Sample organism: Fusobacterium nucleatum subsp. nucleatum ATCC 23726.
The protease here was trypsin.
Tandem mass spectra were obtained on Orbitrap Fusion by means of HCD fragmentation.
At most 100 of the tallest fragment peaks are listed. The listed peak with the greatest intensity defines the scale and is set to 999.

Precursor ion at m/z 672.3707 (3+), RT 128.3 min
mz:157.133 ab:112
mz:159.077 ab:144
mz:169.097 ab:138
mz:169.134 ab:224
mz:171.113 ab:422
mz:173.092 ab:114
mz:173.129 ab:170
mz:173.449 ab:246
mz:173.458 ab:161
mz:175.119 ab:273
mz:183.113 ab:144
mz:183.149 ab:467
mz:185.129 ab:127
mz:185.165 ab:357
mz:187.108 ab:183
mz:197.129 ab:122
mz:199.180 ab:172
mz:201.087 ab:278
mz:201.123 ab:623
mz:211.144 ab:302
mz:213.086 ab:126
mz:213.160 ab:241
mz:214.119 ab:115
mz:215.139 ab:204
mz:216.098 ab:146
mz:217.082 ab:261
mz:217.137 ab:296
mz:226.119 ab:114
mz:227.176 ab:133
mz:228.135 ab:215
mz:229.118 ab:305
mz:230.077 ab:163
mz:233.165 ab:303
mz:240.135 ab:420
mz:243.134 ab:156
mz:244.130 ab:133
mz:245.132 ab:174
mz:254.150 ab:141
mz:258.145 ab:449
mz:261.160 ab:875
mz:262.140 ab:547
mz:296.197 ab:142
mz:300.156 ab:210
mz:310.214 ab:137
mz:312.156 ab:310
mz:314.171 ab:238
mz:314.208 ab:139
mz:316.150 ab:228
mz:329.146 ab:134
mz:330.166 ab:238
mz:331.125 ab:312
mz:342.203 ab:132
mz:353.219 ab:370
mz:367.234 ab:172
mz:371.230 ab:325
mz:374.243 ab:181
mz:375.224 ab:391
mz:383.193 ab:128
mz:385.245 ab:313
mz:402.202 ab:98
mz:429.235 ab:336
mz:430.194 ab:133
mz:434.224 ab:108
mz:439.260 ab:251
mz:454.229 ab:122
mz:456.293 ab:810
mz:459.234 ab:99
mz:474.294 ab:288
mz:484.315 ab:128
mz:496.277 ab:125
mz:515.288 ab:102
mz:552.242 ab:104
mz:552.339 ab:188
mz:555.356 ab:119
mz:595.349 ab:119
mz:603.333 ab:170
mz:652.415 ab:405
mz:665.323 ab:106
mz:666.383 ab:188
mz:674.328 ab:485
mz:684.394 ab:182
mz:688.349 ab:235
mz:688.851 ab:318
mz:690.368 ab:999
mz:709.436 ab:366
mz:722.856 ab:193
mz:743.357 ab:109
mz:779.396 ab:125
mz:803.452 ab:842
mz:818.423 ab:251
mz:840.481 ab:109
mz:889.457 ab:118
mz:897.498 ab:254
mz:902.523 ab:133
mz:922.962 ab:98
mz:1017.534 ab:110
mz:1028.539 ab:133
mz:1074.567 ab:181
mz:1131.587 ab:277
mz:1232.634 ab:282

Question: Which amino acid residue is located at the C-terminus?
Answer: K, lysine.

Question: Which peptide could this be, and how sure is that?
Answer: AVSLIAEVTGGDVLSEVIDK
Probability correct: 99%

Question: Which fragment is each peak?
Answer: b2 (171.113); int(TGG) (216.098); int(GGD) (230.077); b3-H2O (240.135); y2-H2O (244.130); b3 (258.145); y2 (262.140); int(SLI-H2O) (296.197); int(AEV) (300.156); int(EVT-H2O) (312.156); int(IAE) (314.171); int(SLI) (314.208); int(SEV) (316.150); int(GGDV) (329.146); int(EVT) (330.166); int(TGGD) (331.125); int(EVI) (342.203); b4-H2O (353.219); b4 (371.230); y3 (375.224); int(SLIA) (385.245); int(VLSE) (429.235); y4 (474.294); b5 (484.315); b6 (555.356); y5 (603.333); b7-H2O (666.383); b7 (684.394); y6 (690.368); y7 (803.452); y8 (902.523); y10 (1074.567); y11 (1131.587); y12 (1232.634)

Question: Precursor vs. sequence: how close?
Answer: The theoretical m/z is 672.3684, which gives an error of +3.4 ppm.

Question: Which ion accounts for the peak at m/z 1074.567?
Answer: The m/z 1074.567 peak is y10, meaning the last 10 residues (GDVLSEVIDK), charge 1+.

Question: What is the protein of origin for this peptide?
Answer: Phenylalanine--tRNA ligase beta subunit (pheT, D5RE82), residues 377 to 396.

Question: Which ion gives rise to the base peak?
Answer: Peak m/z 690.368 -> y6: the last 6 residues (SEVIDK), charge 1+.